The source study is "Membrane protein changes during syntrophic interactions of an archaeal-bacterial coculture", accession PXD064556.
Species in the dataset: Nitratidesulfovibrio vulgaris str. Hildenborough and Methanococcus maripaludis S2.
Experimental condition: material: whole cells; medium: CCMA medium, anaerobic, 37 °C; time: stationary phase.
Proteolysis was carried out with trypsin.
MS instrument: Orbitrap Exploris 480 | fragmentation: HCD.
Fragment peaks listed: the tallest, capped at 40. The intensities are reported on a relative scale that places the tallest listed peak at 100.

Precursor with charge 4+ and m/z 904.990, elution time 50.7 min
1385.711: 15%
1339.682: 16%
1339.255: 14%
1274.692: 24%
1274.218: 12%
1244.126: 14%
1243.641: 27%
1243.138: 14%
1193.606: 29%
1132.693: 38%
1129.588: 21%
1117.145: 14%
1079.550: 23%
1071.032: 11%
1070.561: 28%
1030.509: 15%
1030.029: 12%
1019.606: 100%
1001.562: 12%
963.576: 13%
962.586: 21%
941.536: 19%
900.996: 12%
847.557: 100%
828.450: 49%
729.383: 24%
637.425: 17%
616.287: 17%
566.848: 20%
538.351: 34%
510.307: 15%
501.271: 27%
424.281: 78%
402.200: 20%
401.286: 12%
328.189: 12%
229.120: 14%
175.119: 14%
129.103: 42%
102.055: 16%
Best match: SGKEVDLVLEGEETELDKSVVEVIGDPLVHLIR, firm
Modified residues: none
Calculated monoisotopic mass: 3615.9247 Da
Intensity explained: 74%
Bond coverage: 15 of 32
Protein match: Chemotaxis protein CheA (cheA-3, Q72AC5)
Protein positions: 786-818
Taxon: Nitratidesulfovibrio vulgaris
Ion assignments:
1385.711: 15% [b(26)^2]
1339.682: 16% [none]
1339.255: 14% [none]
1274.692: 24% [none]
1274.218: 12% [none]
1244.126: 14% [none]
1243.641: 27% [b(23)^2 iso1]
1243.138: 14% [b(23)^2]
1193.606: 29% [b(22)^2]
1132.693: 38% [y(10)]
1129.588: 21% [none]
1117.145: 14% [none]
1079.550: 23% [b(20)^2]
1071.032: 11% [b(20)-NH3^2]
1070.561: 28% [none]
1030.509: 15% [none]
1030.029: 12% [none]
1019.606: 100% [y(9)]
1001.562: 12% [none]
963.576: 13% [none]
962.586: 21% [y(8)]
941.536: 19% [b(9)]
900.996: 12% [none]
847.557: 100% [y(7)]
828.450: 49% [b(8)]
729.383: 24% [b(7)]
637.425: 17% [y(5)]
616.287: 17% [none]
566.848: 20% [y(10)^2]
538.351: 34% [y(4)]
510.307: 15% [y(9)^2]
501.271: 27% [b(5)]
424.281: 78% [y(7)^2]
402.200: 20% [b(4)]
401.286: 12% [y(3)]
328.189: 12% [VDL internal]
229.120: 14% [EV internal]
175.119: 14% [y(1)]
129.103: 42% [none]
102.055: 16% [E immonium]